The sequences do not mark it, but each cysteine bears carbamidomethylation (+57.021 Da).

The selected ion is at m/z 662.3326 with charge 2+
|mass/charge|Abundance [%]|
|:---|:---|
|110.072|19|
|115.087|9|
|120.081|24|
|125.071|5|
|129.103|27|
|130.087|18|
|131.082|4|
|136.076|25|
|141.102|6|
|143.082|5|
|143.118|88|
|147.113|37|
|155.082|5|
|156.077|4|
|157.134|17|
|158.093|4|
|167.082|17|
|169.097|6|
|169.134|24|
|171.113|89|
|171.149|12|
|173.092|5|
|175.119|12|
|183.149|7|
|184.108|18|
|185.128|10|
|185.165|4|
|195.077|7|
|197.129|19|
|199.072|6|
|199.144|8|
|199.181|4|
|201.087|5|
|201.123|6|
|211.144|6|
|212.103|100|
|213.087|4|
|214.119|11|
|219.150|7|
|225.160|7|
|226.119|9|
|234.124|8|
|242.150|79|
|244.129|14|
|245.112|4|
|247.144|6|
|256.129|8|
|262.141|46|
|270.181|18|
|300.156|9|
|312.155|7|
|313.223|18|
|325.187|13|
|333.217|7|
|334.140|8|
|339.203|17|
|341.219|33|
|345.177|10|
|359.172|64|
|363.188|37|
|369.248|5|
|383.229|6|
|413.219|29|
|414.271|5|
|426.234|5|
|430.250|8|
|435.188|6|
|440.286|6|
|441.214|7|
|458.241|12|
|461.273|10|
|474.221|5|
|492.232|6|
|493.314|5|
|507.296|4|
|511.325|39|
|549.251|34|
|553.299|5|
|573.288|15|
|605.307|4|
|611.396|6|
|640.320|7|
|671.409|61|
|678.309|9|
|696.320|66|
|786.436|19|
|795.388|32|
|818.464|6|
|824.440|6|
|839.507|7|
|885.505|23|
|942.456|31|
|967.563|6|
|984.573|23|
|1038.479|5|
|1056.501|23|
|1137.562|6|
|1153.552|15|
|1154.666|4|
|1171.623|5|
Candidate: VAPNFVFGETN(deam)K
Confidence: 99%
Chemical formula: C61H90N14O19
Intensity explained: 42%
Neutral mass: 1322.651 Da
Peak labels: 147.113 = y1 | 262.141 = y2 | 363.188 = y3 | 492.232 = y4 | 549.251 = y5 | 696.320 = y6 | 795.388 = y7 | 942.456 = y8 | 1056.501 = y9 | 1153.552 = y10 | 171.113 = b2 | 129.103 = y1-H2O | 130.087 = y1-NH3 | 244.129 = y2-H2O | 245.112 = y2-NH3 | 345.177 = y3-H2O | 474.221 = y4-H2O | 678.309 = y6-H2O | 143.118 = a2 | 334.140 = internal FGE | 359.172 = internal PNF | 435.188 = internal FGET | 458.241 = internal PNFV | 605.307 = internal PNFVF | 120.081 = immonium F

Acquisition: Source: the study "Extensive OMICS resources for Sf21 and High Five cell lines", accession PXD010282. Species listed for the study: Spodoptera frugiperda and Trichoplusia ni. For digestion, trypsin was used. Fragment m/z values are singly charged equivalents where a charge could be assigned, and as recorded otherwise.